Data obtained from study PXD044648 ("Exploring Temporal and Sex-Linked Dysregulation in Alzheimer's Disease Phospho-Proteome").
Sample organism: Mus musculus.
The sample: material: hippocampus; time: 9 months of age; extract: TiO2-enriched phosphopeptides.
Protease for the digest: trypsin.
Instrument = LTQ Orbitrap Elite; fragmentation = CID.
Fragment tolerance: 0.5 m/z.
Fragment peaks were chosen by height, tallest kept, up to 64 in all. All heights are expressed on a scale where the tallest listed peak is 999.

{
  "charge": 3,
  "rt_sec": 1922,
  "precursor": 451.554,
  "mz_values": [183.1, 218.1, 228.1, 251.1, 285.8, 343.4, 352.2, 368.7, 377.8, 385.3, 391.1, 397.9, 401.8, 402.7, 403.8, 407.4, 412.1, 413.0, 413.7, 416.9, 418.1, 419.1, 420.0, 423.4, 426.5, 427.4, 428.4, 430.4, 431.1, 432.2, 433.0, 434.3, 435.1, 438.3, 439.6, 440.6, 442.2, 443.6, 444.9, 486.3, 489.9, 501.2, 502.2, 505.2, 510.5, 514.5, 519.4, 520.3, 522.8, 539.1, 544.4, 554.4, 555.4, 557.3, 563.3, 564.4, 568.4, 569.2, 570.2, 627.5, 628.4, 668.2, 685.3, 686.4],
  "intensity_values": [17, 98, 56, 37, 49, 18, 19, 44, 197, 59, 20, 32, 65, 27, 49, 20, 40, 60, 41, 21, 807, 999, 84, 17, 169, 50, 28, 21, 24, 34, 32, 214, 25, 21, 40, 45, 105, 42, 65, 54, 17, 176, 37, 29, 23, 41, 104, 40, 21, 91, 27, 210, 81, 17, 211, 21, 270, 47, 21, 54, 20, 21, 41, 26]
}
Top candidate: VKEEAKS[Phospho]PGEAK
How sure: confident
Alternatives: nothing close
Theoretical neutral mass: 1351.6385 Da | Explained intensity: 52% | Bonds covered: 5 of 11 | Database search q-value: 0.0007 | Source protein: Neurofilament heavy polypeptide (Nefh, P19246) | Position in protein: 517-528 | Taxon: Mus musculus | Order taken from the database: V1-K2, A5-K6, P8-E10, A11-K12
Annotated peaks: y2 = 218.1, b2 = 228.1, b7-H3PO4^2+ = 377.8, prec-H3PO4^3+ = 419.1, b7^2+ or b8-H3PO4^2+ = 426.5, y8^2+ = 434.3, b4 = 486.3, y5 = 501.2, y5 isotope = 502.2, b10-H3PO4^2+ = 519.4, y10-H2O^2+ = 554.4, y10^2+ = 563.3, b10^2+ = 568.4, y6 = 668.2, b6 = 685.3